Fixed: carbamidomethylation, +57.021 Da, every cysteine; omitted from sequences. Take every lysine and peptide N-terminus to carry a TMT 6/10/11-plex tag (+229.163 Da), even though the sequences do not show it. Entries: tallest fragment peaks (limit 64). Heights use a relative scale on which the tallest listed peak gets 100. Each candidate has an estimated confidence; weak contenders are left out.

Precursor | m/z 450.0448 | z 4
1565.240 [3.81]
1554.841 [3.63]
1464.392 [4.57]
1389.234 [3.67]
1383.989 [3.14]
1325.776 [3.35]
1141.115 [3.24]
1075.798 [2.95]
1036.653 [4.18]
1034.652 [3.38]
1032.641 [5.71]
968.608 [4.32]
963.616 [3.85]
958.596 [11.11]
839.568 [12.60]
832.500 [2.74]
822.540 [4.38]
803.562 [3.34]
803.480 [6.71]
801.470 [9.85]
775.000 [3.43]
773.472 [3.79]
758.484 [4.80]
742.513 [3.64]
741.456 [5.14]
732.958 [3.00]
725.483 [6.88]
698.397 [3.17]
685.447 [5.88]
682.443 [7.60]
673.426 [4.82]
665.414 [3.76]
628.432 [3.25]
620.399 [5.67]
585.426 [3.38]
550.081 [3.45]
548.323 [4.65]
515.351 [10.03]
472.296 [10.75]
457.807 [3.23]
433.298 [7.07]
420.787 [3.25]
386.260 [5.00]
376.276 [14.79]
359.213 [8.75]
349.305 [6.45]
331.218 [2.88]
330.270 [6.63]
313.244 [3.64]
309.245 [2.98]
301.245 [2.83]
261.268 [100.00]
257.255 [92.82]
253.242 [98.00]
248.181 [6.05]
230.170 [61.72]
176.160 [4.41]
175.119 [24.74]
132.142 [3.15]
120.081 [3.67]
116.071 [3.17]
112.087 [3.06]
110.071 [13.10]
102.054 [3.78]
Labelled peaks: 102.054 immonium E, 112.087 immonium R-NH3, 175.119 y1+, 230.170 intact tag, 331.218 a1+, 359.213 b1+, 472.296 b2+, 515.351 y2-NH3+, 628.432 y3-NH3+, 725.483 y4-NH3+, 742.513 y4+, 822.540 y5-NH3+, 839.568 y5+, 958.596 b4+, 968.608 y6+
Sequence: ELKEPPIKR
Certainty: 0.99
Molecular formula: C74[13C]12H148N17[15N]3O20 | Calculated monoisotopic mass: 1796.1492 Da | Explained intensity: 25% | Precursor neutral mass: 1796.150 Da | Residues the ladder does not order: P6-K8

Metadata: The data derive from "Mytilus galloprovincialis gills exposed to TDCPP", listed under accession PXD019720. The biological material was derived from Mytilus galloprovincialis. Sample details: run type: fraction series; material: gills; mixed conditions: control, solvent control (acetone) and TDCPP 10 µg/L at 7 and 28 days; extract: high pH reversed-phase peptide fraction; fraction: fraction 6. Proteins were digested with trypsin. MS used: LTQ Orbitrap Elite.